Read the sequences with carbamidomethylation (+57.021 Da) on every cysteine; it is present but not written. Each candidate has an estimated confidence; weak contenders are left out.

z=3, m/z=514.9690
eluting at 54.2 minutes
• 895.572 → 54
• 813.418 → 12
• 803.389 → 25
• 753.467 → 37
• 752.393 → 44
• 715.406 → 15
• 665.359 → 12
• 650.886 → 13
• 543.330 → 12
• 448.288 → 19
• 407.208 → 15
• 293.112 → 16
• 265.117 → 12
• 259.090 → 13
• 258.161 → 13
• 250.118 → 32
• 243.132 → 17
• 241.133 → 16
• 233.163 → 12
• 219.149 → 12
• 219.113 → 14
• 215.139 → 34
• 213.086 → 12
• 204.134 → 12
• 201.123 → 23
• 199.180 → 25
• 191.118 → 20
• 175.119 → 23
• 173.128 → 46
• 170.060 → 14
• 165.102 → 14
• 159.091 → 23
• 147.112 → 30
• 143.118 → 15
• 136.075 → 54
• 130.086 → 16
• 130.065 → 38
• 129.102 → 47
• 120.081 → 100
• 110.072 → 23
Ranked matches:
#1 IEEYIPARPLLTK (0.90)
Calculated monoisotopic mass: 1541.8817 Da
Mass error: +2.2 ppm
Intensity explained: 30%
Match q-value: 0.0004
Observed mass: 1541.885 Da
Residues the ladder does not order: E3-I5, P6-T12
Fragment ions: 895.572 y8, 136.075 immonium Y, 129.102 y1-18, 215.139 a2, 147.112 y1, 448.288 y8^2, 243.132 b2, 130.086 y1-17, 715.406 y12^2, 650.886 y11^2

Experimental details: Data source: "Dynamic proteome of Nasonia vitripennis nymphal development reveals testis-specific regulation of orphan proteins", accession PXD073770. Species sampled: Nasonia vitripennis. The digestion used trypsin. What were the spectra measured on? Q Exactive HF.